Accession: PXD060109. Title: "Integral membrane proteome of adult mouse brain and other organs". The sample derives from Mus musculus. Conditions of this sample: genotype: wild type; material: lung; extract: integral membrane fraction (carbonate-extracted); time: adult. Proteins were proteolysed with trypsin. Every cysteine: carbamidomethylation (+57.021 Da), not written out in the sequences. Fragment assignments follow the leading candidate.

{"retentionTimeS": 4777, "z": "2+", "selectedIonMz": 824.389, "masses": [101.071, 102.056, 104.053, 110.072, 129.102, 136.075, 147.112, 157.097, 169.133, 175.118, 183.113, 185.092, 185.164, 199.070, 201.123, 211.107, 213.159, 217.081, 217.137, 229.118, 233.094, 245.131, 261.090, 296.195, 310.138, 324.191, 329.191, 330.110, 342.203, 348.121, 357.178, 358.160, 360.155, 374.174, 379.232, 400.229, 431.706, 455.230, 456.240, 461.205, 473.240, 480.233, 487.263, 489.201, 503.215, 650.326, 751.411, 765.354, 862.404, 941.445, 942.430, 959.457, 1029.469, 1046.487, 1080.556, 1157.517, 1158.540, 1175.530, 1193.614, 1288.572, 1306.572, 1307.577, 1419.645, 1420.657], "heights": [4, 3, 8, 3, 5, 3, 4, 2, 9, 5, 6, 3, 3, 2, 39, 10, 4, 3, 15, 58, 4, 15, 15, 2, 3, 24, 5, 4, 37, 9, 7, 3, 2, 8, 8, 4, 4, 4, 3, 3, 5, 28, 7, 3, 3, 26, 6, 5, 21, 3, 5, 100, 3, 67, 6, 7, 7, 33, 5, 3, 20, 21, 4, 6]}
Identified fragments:
175.118 → y1 +R
329.191 → y3 +GP
400.229 → y4 +A
487.263 → y5 +S
650.326 → y6 +Y
765.354 → y7 +D
862.404 → y8 +P
431.706 → y8++
959.457 → y9 +P
480.233 → y9++
1046.487 → y10 +S
1175.530 → y11 +E
1306.572 → y12 +M
1419.645 → y13 +L
229.118 → b2 +EV
342.203 → b3 +L
473.240 → b4 +M
374.174 → y7-H2O++
941.445 → y9-H2O
942.430 → y9-NH3
1029.469 → y10-NH3
1157.517 → y11-H2O
1288.572 → y12-H2O
211.107 → b2-H2O
324.191 → b3-H2O
455.230 → b4-H2O
102.056 → a1
201.123 → a2
157.097 → SP-CO internal
185.092 → SP internal
185.164 → VL-CO internal
199.070 → ES-H2O internal
213.159 → VL internal
217.081 → ES internal
217.137 → LM-CO internal
233.094 → ME-CO internal
245.131 → LM internal
261.090 → ME internal
310.138 → PPD internal
330.110 → MES-H2O internal
348.121 → MES internal
461.205 → LMES internal
104.053 → imm. M
136.075 → imm. Y
1307.577 → y12 iso1
1420.657 → y13 iso1
Likeliest peptide: EVLMESPPDYSAGPR
ID confidence: secure
Elemental formula: C71H110N18O25S
Calculated mass: 1646.7610 Da
Explained intensity: 89%
Cleavages seen: 12 of 14
Species: Mus musculus